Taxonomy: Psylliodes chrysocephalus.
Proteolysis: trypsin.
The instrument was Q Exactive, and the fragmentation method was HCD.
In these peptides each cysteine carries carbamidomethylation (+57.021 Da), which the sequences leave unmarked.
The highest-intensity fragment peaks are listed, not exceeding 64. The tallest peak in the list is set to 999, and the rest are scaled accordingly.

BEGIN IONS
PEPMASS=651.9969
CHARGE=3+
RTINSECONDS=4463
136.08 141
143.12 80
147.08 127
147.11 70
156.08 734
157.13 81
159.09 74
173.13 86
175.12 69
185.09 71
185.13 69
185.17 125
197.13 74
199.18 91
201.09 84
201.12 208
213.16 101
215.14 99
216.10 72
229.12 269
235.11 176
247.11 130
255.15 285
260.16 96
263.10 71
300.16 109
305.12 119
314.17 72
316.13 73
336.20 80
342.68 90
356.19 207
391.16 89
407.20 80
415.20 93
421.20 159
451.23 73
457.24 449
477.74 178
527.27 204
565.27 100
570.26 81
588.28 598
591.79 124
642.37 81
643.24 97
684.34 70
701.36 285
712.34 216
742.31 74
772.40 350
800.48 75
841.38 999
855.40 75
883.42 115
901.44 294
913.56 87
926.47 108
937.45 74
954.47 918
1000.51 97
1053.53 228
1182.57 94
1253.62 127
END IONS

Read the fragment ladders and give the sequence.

Neutral mass 1952.969 Da (precursor m/z 651.9969, 3+).

Starting from water plus a proton (19.018), the y series reads from the C-terminus:
y1 156.08: +137.06 = H
y2 255.15: +99.07 = V
y3 356.19: +101.04 = T
y4 457.24: +101.05 = T
y5 588.28: +131.04 = M
y6 701.36: +113.08 = L/I
y7 772.40: +71.04 = A
y8 901.44: +129.04 = E
y9 1000.51: +99.07 = V
MH+ exceeds the last y ion by 953.47, corresponding to a gap of unknown composition

Take a proton (1.007) as the start and read the b series from the N-terminus:
b(n) 336.20: +335.19 = a gap of unknown composition
b(n) 451.23: +115.03 = D
b(n) 565.27: +114.04 = N
b(n) 712.34: +147.07 = F
b(n) 841.38: +129.04 = E
b(n) 954.47: +113.09 = L/I
b(n) 1053.53: +99.06 = V
b(n) 1182.57: +129.04 = E
b(n) 1253.62: +71.05 = A

Sequence with mass gaps: [335.19]DNFELVEALMTTVH. L = Leu or Ile.

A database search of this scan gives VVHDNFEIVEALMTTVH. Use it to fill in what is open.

335.19 = VVH (calculated 335.196)
Whole peptide: calculated 1952.967 Da, measured 1952.969.

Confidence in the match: near certain
Peak assignments:
b7	841.38
b8	954.47
y1	156.08
y5	588.28
y4	457.24
y7	772.40
y8	901.44
y6	701.36
y2	255.15
internal VE	229.12
b9	1053.53
b6	712.34
internal TV	201.12
y3	356.19
b9 2+	527.27
b8 2+	477.74
b7 2+	421.20
b11	1253.62
internal IV-CO	185.17
b10 2+	591.79
y8-H2O	883.42
internal VEA	300.16
a8	926.47
internal IV	213.16
b5	565.27
y9	1000.51
b10	1182.57
internal NFE	391.16
internal TV-CO	173.13
internal EA	201.09
internal AL-CO	157.13
b3	336.20
b8-NH3	937.45
b4	451.23
internal EAL	314.17
a6	684.34
internal AL	185.13